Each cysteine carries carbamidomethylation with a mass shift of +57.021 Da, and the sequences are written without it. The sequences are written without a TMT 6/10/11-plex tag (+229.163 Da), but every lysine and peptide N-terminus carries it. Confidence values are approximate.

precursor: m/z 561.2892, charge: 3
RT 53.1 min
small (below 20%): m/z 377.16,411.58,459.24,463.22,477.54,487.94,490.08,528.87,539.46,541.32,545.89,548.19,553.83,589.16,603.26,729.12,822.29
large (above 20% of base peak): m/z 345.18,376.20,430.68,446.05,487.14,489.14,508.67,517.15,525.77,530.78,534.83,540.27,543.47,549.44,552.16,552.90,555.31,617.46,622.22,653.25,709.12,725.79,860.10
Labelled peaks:
* 345.18 = y3
* 459.24 = y4
* 622.22 = y5
* 709.12 = y6
* 822.29 = y7
* 411.58 = y7^2
* 477.54 = y8^2
* 729.12 = b5
* 860.10 = b6
* 430.68 = b6^2
* 487.14 = b7^2
* 530.78 = b8^2
* 725.79 = b11^2
* 603.26 = b9-H2O^2
* 555.31 = p-H2O^3
Candidate sequences:
#1 QAGDQMLSYNLGR	99%
Mods: only the fixed ones | Mass error: +0.1 ppm | Explained intensity: 45% | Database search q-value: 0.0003 | Organism: Mus musculus | Order not fixed by the main ion series: Q1-Q5, G12-R13

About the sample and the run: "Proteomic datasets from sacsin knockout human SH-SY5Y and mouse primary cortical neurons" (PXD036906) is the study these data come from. Taxon: Mus musculus. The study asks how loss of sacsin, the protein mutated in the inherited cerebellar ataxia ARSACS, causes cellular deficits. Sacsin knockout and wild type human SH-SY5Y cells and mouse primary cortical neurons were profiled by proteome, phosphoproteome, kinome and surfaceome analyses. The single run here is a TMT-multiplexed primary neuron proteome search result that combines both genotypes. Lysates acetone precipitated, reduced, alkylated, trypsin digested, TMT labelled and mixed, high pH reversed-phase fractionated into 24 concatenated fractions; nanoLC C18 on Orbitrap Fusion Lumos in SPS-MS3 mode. Digestion protease: trypsin. Which fragmentation method? CID. Fragment tolerance: 0.5 m/z.